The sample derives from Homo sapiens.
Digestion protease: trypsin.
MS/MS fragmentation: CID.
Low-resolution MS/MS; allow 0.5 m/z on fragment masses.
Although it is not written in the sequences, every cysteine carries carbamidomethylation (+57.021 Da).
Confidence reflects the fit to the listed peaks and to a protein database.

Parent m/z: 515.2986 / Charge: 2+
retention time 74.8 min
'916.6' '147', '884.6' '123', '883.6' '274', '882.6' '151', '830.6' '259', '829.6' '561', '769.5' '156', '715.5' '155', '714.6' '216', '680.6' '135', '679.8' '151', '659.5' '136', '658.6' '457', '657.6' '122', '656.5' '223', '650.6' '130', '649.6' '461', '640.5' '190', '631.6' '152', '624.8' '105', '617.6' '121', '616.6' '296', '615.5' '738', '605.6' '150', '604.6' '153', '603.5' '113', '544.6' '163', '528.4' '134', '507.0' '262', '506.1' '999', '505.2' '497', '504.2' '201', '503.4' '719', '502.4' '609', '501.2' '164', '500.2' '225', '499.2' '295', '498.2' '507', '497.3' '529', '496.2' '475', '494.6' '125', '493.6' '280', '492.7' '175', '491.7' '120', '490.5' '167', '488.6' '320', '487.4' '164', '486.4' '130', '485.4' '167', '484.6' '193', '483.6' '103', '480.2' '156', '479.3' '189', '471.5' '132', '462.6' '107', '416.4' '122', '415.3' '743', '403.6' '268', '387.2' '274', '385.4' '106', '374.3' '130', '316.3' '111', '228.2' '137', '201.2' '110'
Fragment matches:
506.1: p-H2O^2
415.3: b4
615.5: y5
502.4: y4
829.6: y7
616.6: y5+i
883.6: b8
830.6: y7+i
656.5: b6
714.6: y6
916.6: y8
228.2: y2-H2O
528.4: b5
374.3: y3
884.6: b8+i
416.4: b4+i
657.6: b6+i
316.3: b3
201.2: b2
Best match: LSN(deam)VLQQVK
Reliability: 99%
Modifications: deamidation on N3
Chemical formula: C45H80N12O15
Monoisotopic mass: 1028.5866 Da
Precursor mass error: -3.8 ppm
Intensity explained: 37%
Backbone bonds with an ion: 7 of 8
Protein: Apolipoprotein B-100 (APOB, P04114)